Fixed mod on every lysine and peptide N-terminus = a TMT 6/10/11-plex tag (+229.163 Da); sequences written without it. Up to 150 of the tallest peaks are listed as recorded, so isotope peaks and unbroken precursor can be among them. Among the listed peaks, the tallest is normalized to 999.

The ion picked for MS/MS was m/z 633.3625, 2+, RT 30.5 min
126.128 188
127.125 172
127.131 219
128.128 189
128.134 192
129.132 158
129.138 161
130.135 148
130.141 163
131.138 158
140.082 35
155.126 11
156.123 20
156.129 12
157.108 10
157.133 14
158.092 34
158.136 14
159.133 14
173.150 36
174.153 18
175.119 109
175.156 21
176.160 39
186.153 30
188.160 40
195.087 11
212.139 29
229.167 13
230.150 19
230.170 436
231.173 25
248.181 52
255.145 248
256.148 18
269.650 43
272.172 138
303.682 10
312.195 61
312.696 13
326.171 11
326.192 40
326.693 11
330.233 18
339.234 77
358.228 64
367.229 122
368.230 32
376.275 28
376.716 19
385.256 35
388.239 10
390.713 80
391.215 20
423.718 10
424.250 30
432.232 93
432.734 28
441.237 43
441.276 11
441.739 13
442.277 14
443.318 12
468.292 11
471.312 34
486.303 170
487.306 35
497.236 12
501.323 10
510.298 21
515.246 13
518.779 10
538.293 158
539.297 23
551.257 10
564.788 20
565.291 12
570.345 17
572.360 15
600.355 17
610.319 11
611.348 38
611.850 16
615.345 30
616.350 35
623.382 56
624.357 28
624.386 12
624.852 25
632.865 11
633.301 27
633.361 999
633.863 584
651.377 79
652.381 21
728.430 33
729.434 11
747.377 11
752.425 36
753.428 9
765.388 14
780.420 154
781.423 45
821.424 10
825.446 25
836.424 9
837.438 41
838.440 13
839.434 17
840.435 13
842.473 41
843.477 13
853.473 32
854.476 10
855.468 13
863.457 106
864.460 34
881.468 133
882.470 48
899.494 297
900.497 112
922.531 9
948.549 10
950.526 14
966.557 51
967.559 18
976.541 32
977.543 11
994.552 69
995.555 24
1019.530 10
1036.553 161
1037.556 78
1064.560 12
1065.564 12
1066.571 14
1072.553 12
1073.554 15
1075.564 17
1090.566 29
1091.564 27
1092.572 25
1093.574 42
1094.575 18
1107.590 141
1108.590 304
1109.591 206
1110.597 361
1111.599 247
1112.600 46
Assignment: HGNIETLPR
Match probability: 99%
Modifications: only the fixed ones; Chemical formula: C52[13C]4H93N16[15N]O16; Precursor error: +1.1 ppm; Cleavages seen: 8 of 8; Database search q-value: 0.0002; Organism: Drosophila melanogaster; Order not fixed by the main ion series: none
Interpreted peaks: 175.119 -> y1, 272.172 -> y2, 385.256 -> y3, 486.303 -> y4, 615.345 -> y5, 728.430 -> y6, 842.473 -> y7, 899.494 -> y8, 367.229 -> b1, 424.250 -> b2, 538.293 -> b3, 651.377 -> b4, 326.192 -> b4^2+, 780.420 -> b5, 390.713 -> b5^2+, 881.468 -> b6, 441.237 -> b6^2+, 994.552 -> b7, 157.108 -> y1-H2O, 158.092 -> y1-NH3, 255.145 -> y2-NH3, 468.292 -> y4-H2O, 825.446 -> y7-NH3, 863.457 -> b6-H2O, 432.232 -> b6-H2O^2+, 976.541 -> b7-H2O, 339.234 -> a1, 510.298 -> a3, 623.382 -> a4, 752.425 -> a5, 853.473 -> a6, 966.557 -> a7, 624.357 -> precursor-H2O^2+, 633.361 -> precursor^2+, 230.170 -> tag ion, 126.128 -> reporter, 127.125 -> reporter, 127.131 -> reporter, 128.128 -> reporter, 128.134 -> reporter, 129.132 -> reporter, 129.138 -> reporter, 130.135 -> reporter, 130.141 -> reporter, 131.138 -> reporter, 231.173 -> tag ion 13C, 256.148 -> y2-NH3 13C, 326.693 -> b4^2+ 13C, 368.230 -> b1 13C, 391.215 -> b5^2+ 13C, 432.734 -> b6-H2O^2+ 13C, 441.739 -> b6^2+ 13C, 487.306 -> y4 13C, 539.297 -> b3 13C, 624.386 -> a4 13C, 633.863 -> precursor^2+ 13C, 652.381 -> b4 13C, 729.434 -> y6 13C, 753.428 -> a5 13C, 781.423 -> b5 13C, 843.477 -> y7 13C, 854.476 -> a6 13C, 864.460 -> b6-H2O 13C, 882.470 -> b6 13C, 900.497 -> y8 13C, 967.559 -> a7 13C, 977.543 -> b7-H2O 13C, 995.555 -> b7 13C

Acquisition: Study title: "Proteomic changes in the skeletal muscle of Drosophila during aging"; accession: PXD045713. Sample organism: Drosophila melanogaster. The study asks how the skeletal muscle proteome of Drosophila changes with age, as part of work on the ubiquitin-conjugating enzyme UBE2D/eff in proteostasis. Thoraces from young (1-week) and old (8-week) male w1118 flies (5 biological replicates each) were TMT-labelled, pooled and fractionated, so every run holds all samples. Conditions of this sample: run type: fraction series; strain: w1118; material: thorax (skeletal muscle), male; mixed conditions: age 1 week and 8 weeks; fraction: 9. Digestion was done with trypsin. Mass spectrometer: Orbitrap Fusion. Fragmentation method: HCD.